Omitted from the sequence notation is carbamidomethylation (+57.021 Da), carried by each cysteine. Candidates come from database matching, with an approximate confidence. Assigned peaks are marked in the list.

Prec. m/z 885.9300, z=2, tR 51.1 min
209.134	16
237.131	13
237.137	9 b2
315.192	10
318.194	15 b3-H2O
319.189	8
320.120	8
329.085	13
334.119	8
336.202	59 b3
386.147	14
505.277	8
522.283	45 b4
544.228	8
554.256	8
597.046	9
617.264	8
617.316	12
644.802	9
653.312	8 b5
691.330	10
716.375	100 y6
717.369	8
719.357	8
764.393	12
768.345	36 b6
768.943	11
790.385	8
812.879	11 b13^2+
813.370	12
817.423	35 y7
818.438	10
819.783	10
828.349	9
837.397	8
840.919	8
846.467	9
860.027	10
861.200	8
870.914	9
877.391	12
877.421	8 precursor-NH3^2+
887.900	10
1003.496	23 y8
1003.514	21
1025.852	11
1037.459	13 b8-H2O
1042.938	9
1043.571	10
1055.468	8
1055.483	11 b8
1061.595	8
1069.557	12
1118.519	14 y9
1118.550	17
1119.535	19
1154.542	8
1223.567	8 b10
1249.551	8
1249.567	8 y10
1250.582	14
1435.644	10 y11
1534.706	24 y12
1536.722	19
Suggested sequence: HVVWMDWTPACQLK, 99%
PTMs: only the fixed ones
Formula: C81H119N21O20S2
Mass error: +4.1 ppm
Explained intensity: 47%
Backbone bonds with an ion: 9 of 13
Protein match: SCP2 domain-containing protein (NEF87_001315, A0ABY6HND2)
Protein's organism: Candidatus Lokiarchaeum

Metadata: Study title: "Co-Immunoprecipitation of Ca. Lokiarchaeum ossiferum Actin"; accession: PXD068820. This one is from Candidatus Lokiarchaeum ossiferum. Sample conditions: material: formaldehyde-crosslinked cell lysate; treatment: anti-Lokiactin antibody pull-down; extract: immunoprecipitation, on-bead digest. Proteins were subjected to digestion with trypsin. The instrument in this experiment was timsTOF HT.